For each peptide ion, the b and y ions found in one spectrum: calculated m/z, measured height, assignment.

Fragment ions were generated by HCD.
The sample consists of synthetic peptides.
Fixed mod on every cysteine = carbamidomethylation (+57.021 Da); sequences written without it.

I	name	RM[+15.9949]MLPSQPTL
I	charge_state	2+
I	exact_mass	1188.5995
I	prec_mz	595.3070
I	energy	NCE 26
m/z,abundance,Annotation
132.102,1,y1
233.150,5,y2
323.164,3,b5 2+
330.202,60,y3
366.680,1,b6 2+
430.710,3,b7 2+
435.184,1,b3
479.236,2,b8 2+
529.760,4,b9 2+
548.268,27,b4
642.346,9,y6
732.353,6,b6
860.412,100,b7
1058.512,1,b9
//

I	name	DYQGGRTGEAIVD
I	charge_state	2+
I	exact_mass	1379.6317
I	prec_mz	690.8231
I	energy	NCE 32
m/z,abundance,Annotation
134.045,4,y1
233.113,48,y2
279.098,9,b2
407.156,6,b3
464.178,3,b4
482.710,6,b9 2+
518.228,15,b10 2+
677.300,4,b6
964.412,24,b9
974.490,25,y10
1035.449,100,b10
1102.549,6,y11
1148.533,72,b11
//

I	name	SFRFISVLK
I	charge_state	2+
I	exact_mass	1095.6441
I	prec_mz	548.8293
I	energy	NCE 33
m/z,abundance,Annotation
147.113,70,y1
235.108,2,b2
260.197,39,y2
359.265,4,y3
369.700,4,b6 2+
391.209,5,b3
419.235,2,b7 2+
446.297,5,y4
538.277,3,b4
559.381,1,y5
651.361,8,b5
738.393,36,b6
837.462,100,b7
862.551,1,y7
950.546,59,b8
//

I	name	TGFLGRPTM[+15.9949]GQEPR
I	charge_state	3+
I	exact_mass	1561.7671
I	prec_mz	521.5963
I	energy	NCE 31
m/z,abundance,Annotation
159.076,19,b2
175.119,4,y1
272.172,36,y2
306.145,21,b3
401.214,2,y3
466.219,2,y8 2+
544.269,2,y9 2+
572.780,100,y10 2+
586.294,5,y5
629.322,97,y11 2+
702.856,35,y12 2+
731.367,32,y13 2+
931.430,5,y8
//

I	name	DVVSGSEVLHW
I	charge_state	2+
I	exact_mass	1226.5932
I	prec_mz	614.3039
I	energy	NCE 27
m/z,abundance,Annotation
205.097,11,y1
215.103,69,b2
314.171,20,b3
342.156,18,y2
401.203,5,b4
455.240,7,y3
457.722,1,y8 2+
507.256,14,y9 2+
554.309,5,y4
683.351,5,y5
770.383,9,y6
827.405,40,y7
914.437,100,y8
1013.505,55,y9
1023.511,3,b10
//

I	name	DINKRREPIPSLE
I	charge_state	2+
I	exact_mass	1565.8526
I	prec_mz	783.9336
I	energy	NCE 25
m/z,abundance,Annotation
148.060,2,y1
261.145,2,y2
445.229,17,y4
456.754,3,b7 2+
548.809,4,y9 2+
561.823,13,b9 2+
610.349,3,b10 2+
612.857,3,y10 2+
627.357,3,b5
653.865,4,b11 2+
655.366,8,y6
669.878,5,y11 2+
710.407,21,b12 2+
726.420,100,y12 2+
912.501,5,b7
940.510,3,y8
//

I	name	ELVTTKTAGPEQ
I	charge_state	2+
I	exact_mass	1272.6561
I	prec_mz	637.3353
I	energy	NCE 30
m/z,abundance,Annotation
147.076,78,y1
243.134,100,b2
276.119,4,y2
342.202,14,b3
373.172,25,y3
430.193,32,y4
443.250,4,b4
466.738,3,y9 2+
501.230,11,y5
730.373,25,y7
773.440,3,b7
831.421,41,y8
844.477,3,b8
901.499,6,b9
932.468,89,y9
998.552,6,b10
1031.537,42,y10
1127.594,7,b11
//

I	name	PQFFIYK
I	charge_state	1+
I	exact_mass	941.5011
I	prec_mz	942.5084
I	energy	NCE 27
m/z,abundance,Annotation
226.119,30,b2
310.176,9,y2
373.187,44,b3
423.260,11,y3
520.255,100,b4
570.329,22,y4
633.340,74,b5
717.397,30,y5
796.403,37,b6
845.456,4,y6
//

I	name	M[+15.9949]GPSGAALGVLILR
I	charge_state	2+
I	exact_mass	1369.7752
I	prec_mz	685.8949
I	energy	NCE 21
m/z,abundance,Annotation
175.119,13,y1
205.064,11,b2
288.203,24,y2
302.117,5,b3
389.149,17,b4
401.287,20,y3
446.170,12,b5
514.371,30,y4
517.208,31,b6
583.866,100,y12 2+
588.245,21,b7
612.377,6,y13 2+
613.440,11,y5
670.461,80,y6
701.329,38,b8
758.350,4,b9
783.545,37,y7
854.582,52,y8
857.419,20,b10
925.619,25,y9
970.503,15,b11
982.641,40,y10
1069.673,6,y11
1083.587,15,b12
1166.726,14,y12
1196.671,9,b13
1223.747,9,y13
//

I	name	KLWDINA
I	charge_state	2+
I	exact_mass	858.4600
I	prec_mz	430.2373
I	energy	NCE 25
m/z,abundance,Annotation
159.095,2,W immonium
204.098,34,y2
242.186,12,b2
317.182,3,y3
328.692,2,b5 2+
428.266,21,b3
543.293,100,b4
618.288,2,y5
656.377,70,b5
770.420,27,b6
//

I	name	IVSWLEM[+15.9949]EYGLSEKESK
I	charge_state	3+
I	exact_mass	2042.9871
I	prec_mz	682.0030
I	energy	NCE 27
m/z,abundance,Annotation
147.113,1,y1
213.160,22,b2
234.145,5,y2
300.192,3,b3
363.187,2,y3
491.282,2,y4
520.767,1,y9 2+
620.325,1,y5
658.806,3,y11 2+
707.357,5,y6
723.327,10,y12 2+
779.869,21,y13 2+
820.441,1,y7
872.909,12,y14 2+
875.433,2,b7
877.463,5,y8
916.425,100,y15 2+
965.959,11,y16 2+
1040.526,3,y9
1169.568,2,y10
1316.604,2,y11
1445.646,1,y12
//

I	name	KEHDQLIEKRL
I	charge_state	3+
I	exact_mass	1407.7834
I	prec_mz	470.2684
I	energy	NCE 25
m/z,abundance,Annotation
132.102,2,y1
208.653,5,y3 2+
255.619,3,b4 2+
258.145,6,b2
273.174,6,y4 2+
288.203,4,y2
319.648,17,b5 2+
329.716,20,y5 2+
376.190,48,b6 2+
386.258,10,y6 2+
395.204,5,b3
416.298,28,y3
432.732,26,b7 2+
450.287,31,y7 2+
497.254,9,b8 2+
507.801,17,y8 2+
510.231,29,b4
545.341,93,y4
576.330,100,y9 2+
638.289,14,b5
640.852,94,y10 2+
658.425,57,y5
751.373,29,b6
771.509,13,y6
864.457,4,b7
899.567,5,y7
993.500,3,b8
1014.594,4,y8
//